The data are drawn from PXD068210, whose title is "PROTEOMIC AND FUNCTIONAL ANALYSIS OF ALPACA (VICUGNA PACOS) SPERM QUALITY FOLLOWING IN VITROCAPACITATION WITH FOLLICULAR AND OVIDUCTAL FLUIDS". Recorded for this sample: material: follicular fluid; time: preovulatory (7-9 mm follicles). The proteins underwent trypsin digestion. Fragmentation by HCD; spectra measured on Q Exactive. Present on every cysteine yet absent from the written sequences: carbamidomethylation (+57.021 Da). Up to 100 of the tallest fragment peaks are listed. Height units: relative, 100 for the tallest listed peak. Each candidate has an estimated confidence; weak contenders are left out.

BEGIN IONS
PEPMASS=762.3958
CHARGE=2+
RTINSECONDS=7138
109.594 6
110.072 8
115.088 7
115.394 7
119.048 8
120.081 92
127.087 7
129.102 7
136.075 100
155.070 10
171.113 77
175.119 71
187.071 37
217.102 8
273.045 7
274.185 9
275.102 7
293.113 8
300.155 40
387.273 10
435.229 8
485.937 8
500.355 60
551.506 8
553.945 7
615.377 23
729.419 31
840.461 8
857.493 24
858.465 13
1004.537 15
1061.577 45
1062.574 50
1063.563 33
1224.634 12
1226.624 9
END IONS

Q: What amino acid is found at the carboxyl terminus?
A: R (arginine).

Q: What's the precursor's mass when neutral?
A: Using (m/z − 1.00728) × 2, the mass is 1522.777 Da.

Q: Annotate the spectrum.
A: 120.08 -> immonium F | 136.08 -> immonium Y | 171.11 -> b2 | 175.12 -> y1 | 187.07 -> int(GE) | 274.19 -> y2 | 275.10 -> int(EY-H2O) | 293.11 -> int(EY) | 300.16 -> b3 | 387.27 -> y3 | 500.36 -> y4 | 615.38 -> y5 | 729.42 -> y6 | 840.46 -> y7-NH3 | 857.49 -> y7 | 1004.54 -> y8 | 1061.58 -> y9 | 1062.57 -> y9 iso1 | 1224.63 -> y10

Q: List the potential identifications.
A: {"LGEYGFQNDILVR": "99%"}

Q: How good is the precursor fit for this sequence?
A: theoretical_mz=762.3963; error=-0.6 ppm.

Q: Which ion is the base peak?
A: m/z 136.075, ion immonium Y, the immonium ion of tyrosine.

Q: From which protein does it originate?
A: Albumin (ALB, A0A6I9IHM8), residues 421 to 433.

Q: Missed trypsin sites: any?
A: Zero.